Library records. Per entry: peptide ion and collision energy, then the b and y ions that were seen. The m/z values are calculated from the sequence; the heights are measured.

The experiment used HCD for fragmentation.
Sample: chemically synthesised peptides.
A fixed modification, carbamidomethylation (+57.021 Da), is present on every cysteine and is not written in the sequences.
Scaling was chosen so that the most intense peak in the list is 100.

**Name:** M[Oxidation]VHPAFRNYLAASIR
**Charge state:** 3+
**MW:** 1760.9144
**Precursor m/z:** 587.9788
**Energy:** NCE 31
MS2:
689.883: 100 (y12(2+));
758.413: 24 (y13(2+));
384.170: 9 (b3);
175.119: 6 (y1);
517.309: 5 (y5);
641.357: 4 (y11(2+));
807.947: 3 (y14(2+));
247.111: 2 (b2);
446.272: 2 (y4);
605.838: 2 (y10(2+));
630.393: 2 (y6);
566.771: 1 (b9(2+));
623.313: 1 (b10(2+));
694.351: 1 (b12(2+));
793.457: 1 (y7);
907.500: 1 (y8)
$$$$

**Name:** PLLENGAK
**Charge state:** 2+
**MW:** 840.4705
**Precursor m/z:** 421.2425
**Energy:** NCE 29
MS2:
631.341: 100 (y6);
744.425: 61 (y7);
211.144: 30 (b2);
518.257: 22 (y5);
389.214: 20 (y4);
147.113: 18 (y1);
275.171: 7 (y3);
218.150: 4 (y2);
453.271: 3 (b4);
324.228: 2 (b3)
$$$$

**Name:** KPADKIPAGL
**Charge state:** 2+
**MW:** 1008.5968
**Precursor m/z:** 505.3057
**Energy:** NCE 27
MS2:
441.258: 100 (y9(2+));
357.213: 68 (y4);
881.509: 64 (y9);
411.248: 41 (b8(2+));
653.398: 32 (b6);
439.758: 26 (b9(2+));
784.456: 21 (y8);
412.219: 20 (b4);
226.155: 12 (b2);
189.123: 8 (y2);
713.419: 8 (y7);
375.729: 7 (b7(2+));
470.297: 7 (y5);
540.314: 5 (b5);
598.392: 5 (y6);
132.102: 4 (y1);
821.488: 4 (b8);
260.160: 3 (y3);
297.192: 3 (b3)
$$$$

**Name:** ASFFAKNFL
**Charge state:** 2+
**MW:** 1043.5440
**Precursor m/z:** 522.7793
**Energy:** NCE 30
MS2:
592.345: 100 (y5);
739.414: 80 (y6);
132.102: 71 (y1);
521.308: 33 (y4);
159.076: 31 (b2);
766.388: 27 (b7);
261.158: 21 (y4(2+));
886.482: 20 (y7);
443.745: 18 (y7(2+));
279.170: 15 (y2);
913.457: 15 (b8);
306.145: 12 (b3);
393.213: 12 (y3);
453.213: 9 (b4);
652.345: 7 (b6)
$$$$

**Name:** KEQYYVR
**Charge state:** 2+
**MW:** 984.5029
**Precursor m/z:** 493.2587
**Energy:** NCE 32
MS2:
857.415: 100 (y6);
728.373: 73 (y5);
175.119: 39 (y1);
600.314: 35 (y4);
437.251: 15 (y3);
274.187: 6 (y2);
258.145: 4 (b2);
386.203: 4 (b3);
712.330: 4 (b5)
$$$$

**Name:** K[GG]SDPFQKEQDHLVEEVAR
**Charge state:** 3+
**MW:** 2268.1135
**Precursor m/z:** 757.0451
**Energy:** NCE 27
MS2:
912.966: 100 (y15(2+));
445.204: 31 (b3);
702.378: 28 (y6);
970.479: 27 (y16(2+));
1013.995: 18 (y17(2+));
815.462: 16 (y7);
784.379: 14 (b12(2+));
726.876: 13 (y12(2+));
603.310: 12 (y5);
727.837: 12 (b11(2+));
476.764: 11 (y8(2+));
952.521: 10 (y8);
833.913: 8 (b13(2+));
864.439: 8 (y14(2+));
330.177: 7 (b2);
1067.548: 7 (y9);
662.828: 6 (y11(2+));
790.905: 6 (y13(2+));
962.955: 6 (b15(2+));
1324.649: 6 (y11);
175.119: 5 (y1);
1195.607: 5 (y10);
345.224: 4 (y3);
474.267: 4 (y4);
598.307: 4 (y10(2+));
898.434: 4 (b14(2+));
1074.521: 4 (b8);
1317.607: 4 (b10);
534.278: 3 (y9(2+));
1048.008: 3 (b17(2+));
246.156: 2 (y2);
689.325: 2 (b5);
817.384: 2 (b6)
$$$$

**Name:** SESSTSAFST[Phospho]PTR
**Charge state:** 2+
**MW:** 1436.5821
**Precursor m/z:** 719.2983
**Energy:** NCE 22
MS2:
946.403: 100 (y8);
788.334: 95 (y6);
641.265: 91 (y5);
859.371: 79 (y7);
217.082: 63 (b2);
1221.515: 56 (y11);
611.261: 53 (y11(2+));
373.219: 50 (y3);
304.114: 36 (b3);
650.263: 34 (b7);
1134.483: 33 (y10);
1047.451: 32 (y9);
492.194: 24 (b5)
$$$$

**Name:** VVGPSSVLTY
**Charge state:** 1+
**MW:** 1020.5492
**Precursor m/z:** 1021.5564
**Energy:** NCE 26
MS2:
626.351: 100 (b7);
823.420: 88 (y8);
739.435: 81 (b8);
527.282: 46 (b6);
840.483: 35 (b9);
766.398: 28 (y7);
440.250: 12 (b5);
495.281: 5 (y4);
922.488: 5 (y9);
396.213: 4 (y3);
283.129: 3 (y2);
582.313: 3 (y5);
256.166: 1 (b3);
353.218: 1 (b4)
$$$$

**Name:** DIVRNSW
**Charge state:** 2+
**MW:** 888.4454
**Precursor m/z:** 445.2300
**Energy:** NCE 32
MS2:
205.097: 100 (y1);
292.129: 48 (y2);
685.363: 19 (b6);
406.172: 11 (y3);
598.331: 10 (b5);
484.288: 8 (b4);
343.185: 6 (b6(2+));
299.669: 4 (b5(2+))
$$$$

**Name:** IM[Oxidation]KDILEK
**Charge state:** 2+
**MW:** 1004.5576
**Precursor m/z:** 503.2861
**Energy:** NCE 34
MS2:
745.445: 100 (y6);
446.744: 64 (y7(2+));
617.350: 63 (y5);
147.113: 62 (y1);
892.481: 32 (y7);
502.324: 31 (y4);
389.239: 28 (y3);
276.155: 21 (y2);
504.249: 19 (b4);
261.127: 14 (b2);
373.226: 7 (y6(2+))
$$$$

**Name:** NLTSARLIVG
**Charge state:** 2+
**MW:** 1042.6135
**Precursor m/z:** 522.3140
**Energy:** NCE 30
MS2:
816.494: 100 (y8);
715.446: 34 (y7);
228.134: 29 (b2);
869.520: 25 (b8);
175.108: 18 (y2);
756.436: 12 (b7);
628.414: 7 (y6);
329.182: 5 (b3);
378.722: 5 (b7(2+));
322.180: 2 (b6(2+));
435.264: 2 (b8(2+));
557.377: 2 (y5);
929.578: 1 (y9)
$$$$

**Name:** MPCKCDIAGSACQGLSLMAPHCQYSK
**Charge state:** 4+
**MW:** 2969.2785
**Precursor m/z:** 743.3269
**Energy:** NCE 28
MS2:
919.409: 100 (y7);
746.358: 49 (y13(2+));
990.446: 44 (y8);
890.402: 33 (y15(2+));
1121.487: 33 (y9);
661.305: 26 (y11(2+));
460.208: 22 (y7(2+));
1321.603: 21 (y11);
685.297: 19 (y5);
810.387: 18 (y14(2+));
1033.466: 16 (y19(2+));
997.948: 15 (y18(2+));
561.247: 14 (y9(2+));
453.188: 13 (b7(2+));
822.356: 13 (y6);
976.405: 13 (b8);
147.113: 12 (y1);
925.921: 12 (y16(2+));
495.727: 11 (y8(2+));
792.284: 11 (b6);
905.368: 11 (b7);
234.145: 10 (y2);
717.847: 10 (y12(2+));
1191.495: 10 (b11);
396.646: 9 (b6(2+));
397.208: 9 (y3);
517.226: 9 (b4);
593.937: 9 (y15(3+));
1234.571: 9 (y10);
411.682: 8 (y6(2+));
560.733: 8 (b10(2+));
617.789: 8 (y10(2+));
768.807: 8 (b14(2+));
1491.708: 7 (y13);
488.706: 6 (b8(2+));
596.251: 6 (b11(2+));
740.296: 6 (b13(2+));
947.087: 6 (y25(3+));
969.437: 6 (y17(2+));
525.267: 4 (y4);
676.267: 4 (b12(2+));
199.108: 3 (y3(2+))
$$$$

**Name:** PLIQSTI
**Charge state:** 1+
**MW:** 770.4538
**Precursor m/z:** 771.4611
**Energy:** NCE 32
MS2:
211.144: 100 (b2);
324.228: 43 (b3);
452.287: 40 (b4);
539.319: 16 (b5);
448.240: 14 (y4);
233.150: 8 (y2);
320.182: 5 (y3);
132.102: 4 (y1);
561.324: 4 (y5);
640.366: 4 (b6)
$$$$